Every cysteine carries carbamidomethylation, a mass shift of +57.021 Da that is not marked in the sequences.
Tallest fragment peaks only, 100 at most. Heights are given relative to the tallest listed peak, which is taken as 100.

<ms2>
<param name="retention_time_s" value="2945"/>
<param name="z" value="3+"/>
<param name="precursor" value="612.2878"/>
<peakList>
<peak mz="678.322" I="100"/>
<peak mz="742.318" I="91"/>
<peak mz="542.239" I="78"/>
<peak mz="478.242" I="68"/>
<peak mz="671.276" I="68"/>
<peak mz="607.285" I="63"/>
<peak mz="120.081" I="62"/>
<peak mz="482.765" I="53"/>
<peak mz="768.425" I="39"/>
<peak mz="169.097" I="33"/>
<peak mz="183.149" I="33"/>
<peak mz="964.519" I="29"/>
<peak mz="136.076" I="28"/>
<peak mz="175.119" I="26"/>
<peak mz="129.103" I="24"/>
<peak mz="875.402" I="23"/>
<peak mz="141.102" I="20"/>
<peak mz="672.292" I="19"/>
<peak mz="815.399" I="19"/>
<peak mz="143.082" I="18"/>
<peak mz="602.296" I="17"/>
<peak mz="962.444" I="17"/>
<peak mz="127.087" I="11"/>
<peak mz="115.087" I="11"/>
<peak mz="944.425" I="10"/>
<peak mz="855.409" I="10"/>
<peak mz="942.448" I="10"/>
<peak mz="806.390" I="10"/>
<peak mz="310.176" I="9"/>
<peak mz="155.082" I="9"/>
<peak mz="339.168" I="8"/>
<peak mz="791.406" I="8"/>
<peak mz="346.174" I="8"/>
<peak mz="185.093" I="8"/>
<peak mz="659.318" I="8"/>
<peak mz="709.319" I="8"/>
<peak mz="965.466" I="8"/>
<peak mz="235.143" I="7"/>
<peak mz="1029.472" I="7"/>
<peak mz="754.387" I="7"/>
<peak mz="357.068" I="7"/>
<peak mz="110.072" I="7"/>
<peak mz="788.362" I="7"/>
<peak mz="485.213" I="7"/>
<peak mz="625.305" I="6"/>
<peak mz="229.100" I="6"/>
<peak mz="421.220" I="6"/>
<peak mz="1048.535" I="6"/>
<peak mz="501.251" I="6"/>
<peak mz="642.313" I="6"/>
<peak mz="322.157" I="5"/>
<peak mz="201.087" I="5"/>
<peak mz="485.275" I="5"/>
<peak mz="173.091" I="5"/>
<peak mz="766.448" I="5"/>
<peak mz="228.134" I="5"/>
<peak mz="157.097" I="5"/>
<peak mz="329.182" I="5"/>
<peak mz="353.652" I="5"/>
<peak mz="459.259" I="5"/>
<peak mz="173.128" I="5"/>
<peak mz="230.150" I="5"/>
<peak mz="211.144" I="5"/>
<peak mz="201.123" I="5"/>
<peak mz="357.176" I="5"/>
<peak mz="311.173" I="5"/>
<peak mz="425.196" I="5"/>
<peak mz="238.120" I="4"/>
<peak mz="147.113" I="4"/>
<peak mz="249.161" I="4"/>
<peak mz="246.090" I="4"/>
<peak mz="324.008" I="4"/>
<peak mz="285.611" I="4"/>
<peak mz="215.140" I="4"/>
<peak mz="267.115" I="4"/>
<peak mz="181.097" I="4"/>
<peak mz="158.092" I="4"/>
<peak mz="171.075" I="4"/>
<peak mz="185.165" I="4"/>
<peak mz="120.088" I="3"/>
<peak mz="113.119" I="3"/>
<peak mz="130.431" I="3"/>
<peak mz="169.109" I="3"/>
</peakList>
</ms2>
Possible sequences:
1. AAMGGLTGFSSLAEGYM(ox)R	99%
Modified residues: oxidation on M17
Error: +1.4 ppm
Matched intensity: 60%
Bond coverage: 13 of 17
Peak identities: a2 = 115.087, F immonium = 120.081, Y immonium = 136.076, b2 = 143.082, y1-NH3 = 158.092, y1 = 175.119, int. GGL = 228.134, int. MGG = 246.090, y2 = 322.157, int. GGLT = 329.182, y3-CH4SO = 421.220, y4-CH4SO = 478.242, y3 = 485.213, b6 = 501.251, y4 = 542.239, b7 = 602.296, y5-CH4SO = 607.285, b8 = 659.318, y5 = 671.276, y6-CH4SO = 678.322, y6 = 742.318, b9-H2O = 788.362, y7-CH4SO = 791.406, b9 = 806.390, y7 = 855.409, b10-H2O = 875.402, y8 = 942.448, b11-H2O = 962.444, y9-CH4SO = 965.466, y9 = 1029.472

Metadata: Taxonomy: Homo sapiens. Dissociation method: HCD.